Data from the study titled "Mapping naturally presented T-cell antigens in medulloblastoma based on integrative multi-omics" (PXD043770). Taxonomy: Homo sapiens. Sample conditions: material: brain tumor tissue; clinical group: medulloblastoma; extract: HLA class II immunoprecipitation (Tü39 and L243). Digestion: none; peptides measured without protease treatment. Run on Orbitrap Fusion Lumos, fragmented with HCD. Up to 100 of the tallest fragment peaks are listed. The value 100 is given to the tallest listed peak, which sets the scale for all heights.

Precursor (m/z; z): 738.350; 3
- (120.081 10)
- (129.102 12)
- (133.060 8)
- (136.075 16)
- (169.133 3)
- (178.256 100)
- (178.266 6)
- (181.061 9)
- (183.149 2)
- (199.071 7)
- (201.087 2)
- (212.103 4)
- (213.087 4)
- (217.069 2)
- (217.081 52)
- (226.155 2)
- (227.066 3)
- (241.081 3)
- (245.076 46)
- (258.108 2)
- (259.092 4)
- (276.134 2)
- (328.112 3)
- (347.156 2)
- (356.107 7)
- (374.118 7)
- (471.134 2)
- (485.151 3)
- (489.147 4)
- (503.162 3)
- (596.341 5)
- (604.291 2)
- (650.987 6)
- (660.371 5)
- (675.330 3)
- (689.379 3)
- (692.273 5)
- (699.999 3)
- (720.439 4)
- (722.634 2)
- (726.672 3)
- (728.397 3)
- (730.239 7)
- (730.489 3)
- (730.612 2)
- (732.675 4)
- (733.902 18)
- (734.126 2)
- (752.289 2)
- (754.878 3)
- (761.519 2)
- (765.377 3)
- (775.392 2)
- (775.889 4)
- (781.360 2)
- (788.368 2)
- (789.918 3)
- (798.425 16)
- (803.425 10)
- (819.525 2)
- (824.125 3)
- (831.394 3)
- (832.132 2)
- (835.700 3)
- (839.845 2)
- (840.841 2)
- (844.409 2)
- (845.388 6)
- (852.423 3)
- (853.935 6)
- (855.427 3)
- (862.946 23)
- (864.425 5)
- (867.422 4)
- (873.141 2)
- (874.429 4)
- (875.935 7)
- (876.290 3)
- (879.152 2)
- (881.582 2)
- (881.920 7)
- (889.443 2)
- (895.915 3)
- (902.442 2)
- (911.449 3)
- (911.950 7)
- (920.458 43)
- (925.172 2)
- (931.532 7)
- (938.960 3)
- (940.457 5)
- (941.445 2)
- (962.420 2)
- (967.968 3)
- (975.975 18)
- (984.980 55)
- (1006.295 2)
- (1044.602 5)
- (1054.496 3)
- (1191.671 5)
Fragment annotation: immonium F at 120.081, y2-H2O at 201.087, a2 at 217.081, b2-H2O at 227.066, int EE-H2O at 241.081, b2 at 245.076, int EQ at 258.108, int EE at 259.092, int FQ at 276.134, y3 at 347.156, b3-H2O at 356.107, b3 at 374.118, b4-H2O at 471.134, b4 at 489.147, int EEDE at 503.162, y10++ at 596.341, y5 at 604.291, y11++ at 660.371, y6 at 675.330, y17+++ at 699.999, p-NH3+++ at 732.675, y12++ at 733.902, y13-NH3++ at 789.918, y13++ at 798.425, y7 at 803.425, y14-H2O++ at 853.935, y14++ at 862.946, b7-H2O at 876.290, y15-H2O++ at 911.449, y15-NH3++ at 911.950, y15++ at 920.458, y16-H2O++ at 975.975, y16++ at 984.980, y9 at 1044.602, y10 at 1191.671
Proposed peptides: {"DEEDEEFQFIKKAKEQEA": "99%"}
Molecular formula: C96H145N23O37
Explained intensity: 54%
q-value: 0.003
Protein: Microfibrillar-associated protein 1 (MFAP1, P55081)
Residues: 54-71
Precursor neutral mass: 2212.028 Da